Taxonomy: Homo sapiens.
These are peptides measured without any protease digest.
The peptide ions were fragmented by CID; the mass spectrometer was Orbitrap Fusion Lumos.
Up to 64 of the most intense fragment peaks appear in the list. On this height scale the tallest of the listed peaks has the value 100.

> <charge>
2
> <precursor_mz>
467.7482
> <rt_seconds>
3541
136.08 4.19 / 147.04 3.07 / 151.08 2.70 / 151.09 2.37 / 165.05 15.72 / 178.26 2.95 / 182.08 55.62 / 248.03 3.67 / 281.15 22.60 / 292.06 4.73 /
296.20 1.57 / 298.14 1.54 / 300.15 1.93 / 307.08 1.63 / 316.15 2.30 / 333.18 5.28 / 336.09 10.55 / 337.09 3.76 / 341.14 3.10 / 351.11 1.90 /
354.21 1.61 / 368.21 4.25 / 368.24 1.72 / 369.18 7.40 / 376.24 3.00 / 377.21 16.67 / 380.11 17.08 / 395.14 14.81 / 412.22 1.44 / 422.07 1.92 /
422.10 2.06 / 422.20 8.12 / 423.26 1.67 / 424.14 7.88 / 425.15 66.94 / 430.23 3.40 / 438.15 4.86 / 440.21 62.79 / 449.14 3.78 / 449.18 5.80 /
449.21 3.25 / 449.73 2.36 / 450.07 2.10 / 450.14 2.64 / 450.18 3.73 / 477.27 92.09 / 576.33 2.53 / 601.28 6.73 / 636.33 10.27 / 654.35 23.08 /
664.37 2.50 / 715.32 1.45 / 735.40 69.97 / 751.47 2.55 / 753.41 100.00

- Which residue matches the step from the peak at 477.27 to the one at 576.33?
  Subtraction gives 99.06, which matches the residue mass of valine (V) (99.07).

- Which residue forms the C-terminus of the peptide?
  Tyrosine, symbol Y.

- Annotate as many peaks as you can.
  136.08 → imm(Y)
182.08 → y1
281.15 → y2
296.20 → internal VPV
341.14 → b4-H2O
440.21 → b5-H2O
477.27 → y4
576.33 → y5
636.33 → b7-H2O
654.35 → b7
735.40 → b8-H2O
753.41 → b8

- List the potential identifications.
  #1 EAASVPVVY - 99%

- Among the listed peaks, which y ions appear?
  y1, y2, y4 and y5.

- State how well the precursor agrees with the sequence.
  That is an error of +1.2 ppm, since the calculated m/z is 467.7477.